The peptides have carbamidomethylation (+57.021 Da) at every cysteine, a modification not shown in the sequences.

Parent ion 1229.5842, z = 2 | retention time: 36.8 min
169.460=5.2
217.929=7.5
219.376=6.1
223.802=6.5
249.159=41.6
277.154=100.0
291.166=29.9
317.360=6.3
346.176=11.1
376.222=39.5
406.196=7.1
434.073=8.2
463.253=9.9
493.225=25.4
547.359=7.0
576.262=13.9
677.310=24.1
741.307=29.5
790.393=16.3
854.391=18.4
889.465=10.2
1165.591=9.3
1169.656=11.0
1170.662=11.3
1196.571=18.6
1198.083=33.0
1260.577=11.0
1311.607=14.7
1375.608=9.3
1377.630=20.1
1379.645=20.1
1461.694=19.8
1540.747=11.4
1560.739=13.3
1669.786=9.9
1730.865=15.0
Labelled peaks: 249.16 a2 | 277.15 b2 | 291.17 y3 | 376.22 b3 | 406.20 y4 | 463.25 int(SYVI) | 493.23 y5 | 576.26 y6-CH4SO | 677.31 y7-CH4SO | 741.31 y7 | 790.39 y8-CH4SO | 854.39 y8 | 889.47 y9-CH4SO | 1196.57 y12-CH4SO | 1260.58 y12 | 1311.61 y13-CH4SO | 1375.61 y13 | 1540.75 y15-CH4SO | 1669.79 y16-CH4SO
Match: LYVVSYETKDGSYVITM[Oxidation]SDGSK (0.90)
Modifications: oxidation on M17
Elemental formula: C108H168N24O39S
Backbone bonds with an ion: 9 of 21
Source protein: PKD domain containing protein (Fjoh_1873, A5FIR6)

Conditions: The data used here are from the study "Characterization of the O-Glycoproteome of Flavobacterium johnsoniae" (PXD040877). Origin (species): Flavobacterium johnsoniae UW101. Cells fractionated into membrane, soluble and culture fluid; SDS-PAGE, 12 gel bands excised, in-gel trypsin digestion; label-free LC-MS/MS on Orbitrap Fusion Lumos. Experimental condition: strain: UW101; extract: SDS-PAGE gel bands, trypsin digest. Protease for the digest: trypsin. Measurements were performed with Orbitrap Fusion Lumos as the instrument.